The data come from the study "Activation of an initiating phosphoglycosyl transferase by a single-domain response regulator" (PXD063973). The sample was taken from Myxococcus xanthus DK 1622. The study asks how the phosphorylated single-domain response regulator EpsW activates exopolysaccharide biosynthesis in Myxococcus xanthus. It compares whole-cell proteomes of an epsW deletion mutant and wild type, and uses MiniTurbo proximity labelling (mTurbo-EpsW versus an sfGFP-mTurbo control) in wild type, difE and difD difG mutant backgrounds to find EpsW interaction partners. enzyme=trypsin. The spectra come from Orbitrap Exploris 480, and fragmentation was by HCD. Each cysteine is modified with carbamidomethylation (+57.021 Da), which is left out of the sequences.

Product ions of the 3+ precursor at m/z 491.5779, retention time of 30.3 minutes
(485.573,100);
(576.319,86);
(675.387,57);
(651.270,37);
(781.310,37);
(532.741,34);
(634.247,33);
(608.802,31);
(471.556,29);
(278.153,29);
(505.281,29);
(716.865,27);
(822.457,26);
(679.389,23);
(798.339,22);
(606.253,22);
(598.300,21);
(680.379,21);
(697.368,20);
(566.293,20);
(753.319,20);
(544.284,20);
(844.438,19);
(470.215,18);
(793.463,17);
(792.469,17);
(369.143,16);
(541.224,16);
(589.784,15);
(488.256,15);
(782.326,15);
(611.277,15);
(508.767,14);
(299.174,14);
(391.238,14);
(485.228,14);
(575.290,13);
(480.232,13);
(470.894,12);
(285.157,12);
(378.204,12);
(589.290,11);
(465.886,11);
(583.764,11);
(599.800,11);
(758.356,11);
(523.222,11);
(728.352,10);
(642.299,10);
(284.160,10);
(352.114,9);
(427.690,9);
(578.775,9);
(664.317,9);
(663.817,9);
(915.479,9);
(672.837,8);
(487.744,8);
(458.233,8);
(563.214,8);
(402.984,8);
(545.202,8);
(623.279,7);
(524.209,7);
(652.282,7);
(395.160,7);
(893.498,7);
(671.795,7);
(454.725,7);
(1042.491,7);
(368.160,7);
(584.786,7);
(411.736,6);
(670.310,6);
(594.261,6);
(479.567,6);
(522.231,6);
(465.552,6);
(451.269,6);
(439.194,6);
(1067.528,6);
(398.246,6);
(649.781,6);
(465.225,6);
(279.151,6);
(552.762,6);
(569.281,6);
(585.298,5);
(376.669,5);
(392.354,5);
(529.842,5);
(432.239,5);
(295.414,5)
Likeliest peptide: unassigned